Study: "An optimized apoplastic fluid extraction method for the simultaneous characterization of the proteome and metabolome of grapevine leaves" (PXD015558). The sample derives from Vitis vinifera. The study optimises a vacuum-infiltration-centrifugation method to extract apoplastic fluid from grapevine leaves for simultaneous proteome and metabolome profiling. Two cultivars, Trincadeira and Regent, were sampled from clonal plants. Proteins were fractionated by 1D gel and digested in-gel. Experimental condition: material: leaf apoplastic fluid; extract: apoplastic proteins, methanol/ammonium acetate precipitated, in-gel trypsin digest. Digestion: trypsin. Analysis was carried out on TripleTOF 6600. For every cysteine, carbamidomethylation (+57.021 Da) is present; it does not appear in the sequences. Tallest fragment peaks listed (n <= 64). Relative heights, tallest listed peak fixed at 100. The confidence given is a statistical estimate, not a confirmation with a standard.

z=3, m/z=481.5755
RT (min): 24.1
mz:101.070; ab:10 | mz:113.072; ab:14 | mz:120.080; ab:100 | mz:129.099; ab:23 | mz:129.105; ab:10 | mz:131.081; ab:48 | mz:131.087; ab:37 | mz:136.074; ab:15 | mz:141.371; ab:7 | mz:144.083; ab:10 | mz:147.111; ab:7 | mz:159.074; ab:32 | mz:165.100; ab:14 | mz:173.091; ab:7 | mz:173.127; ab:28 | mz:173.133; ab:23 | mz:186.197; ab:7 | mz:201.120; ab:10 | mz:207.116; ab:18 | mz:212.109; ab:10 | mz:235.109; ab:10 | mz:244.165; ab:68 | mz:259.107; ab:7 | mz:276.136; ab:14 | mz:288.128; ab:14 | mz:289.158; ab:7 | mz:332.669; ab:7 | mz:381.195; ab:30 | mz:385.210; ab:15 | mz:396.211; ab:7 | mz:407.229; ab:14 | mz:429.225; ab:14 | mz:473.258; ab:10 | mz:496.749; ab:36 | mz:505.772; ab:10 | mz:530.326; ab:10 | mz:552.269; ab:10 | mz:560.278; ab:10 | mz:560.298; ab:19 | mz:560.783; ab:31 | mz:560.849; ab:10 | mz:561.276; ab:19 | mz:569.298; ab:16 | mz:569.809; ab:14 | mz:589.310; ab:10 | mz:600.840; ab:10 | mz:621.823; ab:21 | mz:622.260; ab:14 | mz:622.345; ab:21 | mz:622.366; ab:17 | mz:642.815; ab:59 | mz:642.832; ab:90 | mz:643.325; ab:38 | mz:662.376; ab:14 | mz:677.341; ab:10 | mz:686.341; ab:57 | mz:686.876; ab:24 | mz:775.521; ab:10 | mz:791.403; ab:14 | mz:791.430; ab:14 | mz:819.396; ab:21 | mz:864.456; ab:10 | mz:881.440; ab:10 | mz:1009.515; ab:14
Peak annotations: Q immonium = 101.070 | F immonium = 120.080 | y1-H2O+ = 129.105 | a2+ = 131.081 | Y immonium = 136.074 | y1+ = 147.111 | b2+ = 159.074 | internal SF-CO = 207.116 | internal SF = 235.109 | y2+ = 244.165 | internal FQ = 276.136 | b3-H2O+ = 288.128 | y3+ = 407.229 | y8-NH3++ = 496.749 | y9-H2O++ = 560.278 | y9-NH3++ = 560.783 | y9-NH3++ M+1 = 561.276 | y9++ = 569.298 | y9++ M+1 = 569.809 | y5+ = 622.366 | y10++ = 642.832 | y10++ M+1 = 643.325 | y11-H2O++ = 677.341 | y11++ = 686.341 | y7-NH3+ = 864.456 | y7+ = 881.440 | y8+ = 1009.515
Assignment: ASFQQQMSKYPK
Confidence: 99%
Chemical formula: C64H99N17O19S; Monoisotopic mass: 1441.7024 Da; Precursor error: +1.6 ppm; Intensity explained: 56%; Bond coverage: 9 of 11; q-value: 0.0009; Observed mass: 1441.705 Da; Order taken from the database: Q6-M7, S8-K9